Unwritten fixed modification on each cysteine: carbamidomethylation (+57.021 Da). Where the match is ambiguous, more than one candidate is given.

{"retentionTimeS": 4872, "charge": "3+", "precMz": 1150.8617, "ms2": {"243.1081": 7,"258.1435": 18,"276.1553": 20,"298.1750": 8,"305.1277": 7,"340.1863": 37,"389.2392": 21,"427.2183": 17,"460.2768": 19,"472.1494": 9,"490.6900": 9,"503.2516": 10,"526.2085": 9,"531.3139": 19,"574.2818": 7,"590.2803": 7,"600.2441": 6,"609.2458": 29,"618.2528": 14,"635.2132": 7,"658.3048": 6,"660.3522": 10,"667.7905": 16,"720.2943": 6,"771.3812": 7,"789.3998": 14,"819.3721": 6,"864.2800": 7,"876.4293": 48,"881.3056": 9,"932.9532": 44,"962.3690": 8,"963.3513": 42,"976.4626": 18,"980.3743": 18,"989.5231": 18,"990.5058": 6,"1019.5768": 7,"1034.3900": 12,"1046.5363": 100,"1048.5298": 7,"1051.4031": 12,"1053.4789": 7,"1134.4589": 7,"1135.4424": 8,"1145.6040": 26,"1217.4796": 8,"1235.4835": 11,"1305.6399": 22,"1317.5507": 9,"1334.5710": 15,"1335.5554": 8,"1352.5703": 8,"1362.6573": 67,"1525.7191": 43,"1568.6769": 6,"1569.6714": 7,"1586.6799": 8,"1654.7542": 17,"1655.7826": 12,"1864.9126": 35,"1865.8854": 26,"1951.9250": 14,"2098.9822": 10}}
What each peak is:
276.1553 y2
389.2392 y3
460.2768 y4
531.3139 y5
660.3522 y6
789.3998 y7
876.4293 y8
989.5231 y9
1046.5363 y10
1145.6040 y11
1305.6399 y12
1362.6573 y13
1525.7191 y14
1654.7542 y15
1864.9126 y17
932.9532 y17^2
1951.9250 y18
976.4626 y18^2
2098.9822 y19
243.1081 b2
881.3056 b7
980.3743 b8
1051.4031 b9
1352.5703 b12
1586.6799 b14
258.1435 y2-H2O
771.3812 y7-H2O
819.3721 y15-NH3^2
472.1494 b4-NH3
635.2132 b5-NH3
864.2800 b7-NH3
962.3690 b8-H2O
963.3513 b8-NH3
1034.3900 b9-NH3
1134.4589 b10-H2O
1135.4424 b10-NH3
1235.4835 b11-H2O
1334.5710 b12-H2O
1335.5554 b12-NH3
1568.6769 b14-H2O
1569.6714 b14-NH3
298.1750 int. SPL
340.1863 int. PLE
427.2183 int. SPLE
503.2516 int. PLEY
Rank 1: QNMDYDNVATTVFSPLEYGCVGLSEEAAIEK (confidence 0.99)
Mods: only the fixed ones
Molecular formula: C149H228N36O54S2
Monoisotopic mass: 3449.5643 Da
Precursor mass error: -0.3 ppm
Share of listed intensity explained: 82%
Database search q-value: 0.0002
Source protein: thioredoxin-disulfide reductase (NADPH) (PSYICH_LOCUS8574, A0A9P0GGZ1)
Protein's organism: Psylliodes chrysocephalus
Precursor neutral mass: 3449.563 Da
Order not shown by the fragments: Q1-N2, M3-N7, T10-V12, P15-L16, E30-K31

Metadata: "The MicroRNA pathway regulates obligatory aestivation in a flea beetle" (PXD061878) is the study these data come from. The sample was sourced from Psylliodes chrysocephalus. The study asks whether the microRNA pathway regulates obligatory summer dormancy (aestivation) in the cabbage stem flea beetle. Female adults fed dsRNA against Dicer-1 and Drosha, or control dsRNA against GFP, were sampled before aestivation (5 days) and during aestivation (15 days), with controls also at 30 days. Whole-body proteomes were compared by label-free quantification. Recorded for this sample: material: whole body, adult females (pool of 4). Digest: trypsin. Mass spectrometer: Q Exactive. Fragmentation method: HCD.